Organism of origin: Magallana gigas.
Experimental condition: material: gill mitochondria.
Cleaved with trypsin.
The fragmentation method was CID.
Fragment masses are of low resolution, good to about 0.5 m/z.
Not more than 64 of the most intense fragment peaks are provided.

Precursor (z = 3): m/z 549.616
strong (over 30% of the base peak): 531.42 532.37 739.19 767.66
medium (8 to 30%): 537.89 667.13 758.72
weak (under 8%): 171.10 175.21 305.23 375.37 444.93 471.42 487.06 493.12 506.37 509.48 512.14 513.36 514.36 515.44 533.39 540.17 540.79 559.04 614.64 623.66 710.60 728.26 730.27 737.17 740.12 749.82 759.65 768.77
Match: IGGSSEVEVNEKKDR, 0.99
Molecular formula: C67H115N21O27
Bond coverage: 8 of 14
Residues the ladder does not order: E8-D14
Fragment annotation: 175.21 (y1), 493.12 (y13+++), 509.48 (y8++), 512.14 (y14+++), 531.42 (b6), 623.66 (y10++), 667.13 (y11++), 710.60 (y12++), 737.17 (b14++), 739.19 (y13++), 758.72 (y14-H2O++ or y14-NH3++), 767.66 (y14++)